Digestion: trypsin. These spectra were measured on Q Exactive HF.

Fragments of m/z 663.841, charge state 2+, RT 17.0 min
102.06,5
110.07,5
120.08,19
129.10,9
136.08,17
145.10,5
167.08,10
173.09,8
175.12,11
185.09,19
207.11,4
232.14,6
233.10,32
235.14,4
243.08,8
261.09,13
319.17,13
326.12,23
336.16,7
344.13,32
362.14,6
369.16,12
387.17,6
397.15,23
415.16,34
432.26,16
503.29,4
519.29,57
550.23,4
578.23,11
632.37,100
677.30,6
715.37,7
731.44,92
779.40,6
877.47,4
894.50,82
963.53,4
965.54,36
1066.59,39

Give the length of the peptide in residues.
Residues: 12.

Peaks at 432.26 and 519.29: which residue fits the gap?
Between the peaks lies a gap of 87.03, matching serine (S), for which the residue mass is 87.03.

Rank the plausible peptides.
  EMTAYVLSLSGR	99%

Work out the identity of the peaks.
102.06 -> a1, 136.08 -> imm. Y, 145.10 -> int. TA-CO, 173.09 -> int. TA, 175.12 -> y1, 232.14 -> y2, 233.10 -> a2, 243.08 -> b2-H2O, 261.09 -> b2, 319.17 -> y3, 336.16 -> int. TAY, 344.13 -> b3-H2O, 362.14 -> b3, 415.16 -> b4-H2O, 432.26 -> y4, 519.29 -> y5, 578.23 -> b5-H2O, 632.37 -> y6, 677.30 -> b6-H2O, 731.44 -> y7, 894.50 -> y8, 965.54 -> y9, 1066.59 -> y10